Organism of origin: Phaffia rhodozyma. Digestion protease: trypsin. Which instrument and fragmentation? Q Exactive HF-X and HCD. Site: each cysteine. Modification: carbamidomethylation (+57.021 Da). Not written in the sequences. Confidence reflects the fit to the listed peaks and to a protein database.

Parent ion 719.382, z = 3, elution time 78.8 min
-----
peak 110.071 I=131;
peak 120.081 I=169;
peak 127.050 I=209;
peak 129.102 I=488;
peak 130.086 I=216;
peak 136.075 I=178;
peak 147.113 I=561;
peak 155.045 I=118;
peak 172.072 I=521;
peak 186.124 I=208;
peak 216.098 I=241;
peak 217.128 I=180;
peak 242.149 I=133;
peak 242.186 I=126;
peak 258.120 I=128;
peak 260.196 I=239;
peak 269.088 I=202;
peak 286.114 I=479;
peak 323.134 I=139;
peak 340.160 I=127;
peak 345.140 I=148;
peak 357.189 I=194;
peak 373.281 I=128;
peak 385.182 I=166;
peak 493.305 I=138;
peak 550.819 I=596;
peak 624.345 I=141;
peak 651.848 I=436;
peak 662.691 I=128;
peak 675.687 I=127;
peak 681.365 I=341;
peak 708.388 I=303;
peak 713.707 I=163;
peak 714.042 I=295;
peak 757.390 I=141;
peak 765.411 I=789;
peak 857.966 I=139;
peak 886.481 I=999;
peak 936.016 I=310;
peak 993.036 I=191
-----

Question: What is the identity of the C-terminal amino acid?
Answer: That is lysine (K).

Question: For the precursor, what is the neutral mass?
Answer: 2155.124 Da, found by subtracting 1.00728 from the m/z and multiplying the difference by 3.

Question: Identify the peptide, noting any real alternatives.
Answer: GNNVK[GG]NISDDRVVEELLK, 99%

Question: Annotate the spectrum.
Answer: y1 = 147.113 | y2 = 260.196 | y3 = 373.281 | y8++ = 493.305 | y9++ = 550.819 | y11++ = 651.848 | y12++ = 708.388 | y13++ = 765.411 | y14++ = 886.481 | y15++ = 936.016 | y15+++ = 624.345 | y16++ = 993.036 | b2 = 172.072 | b3 = 286.114 | b4 = 385.182 | y1-H2O = 129.102 | y1-NH3 = 130.086 | y2-H2O = 242.186 | b2-NH3 = 155.045 | b3-NH3 = 269.088 | a3 = 258.120 | a4 = 357.189 | prec-NH3+++ = 713.707 | prec-NH3+++ M+1 = 714.042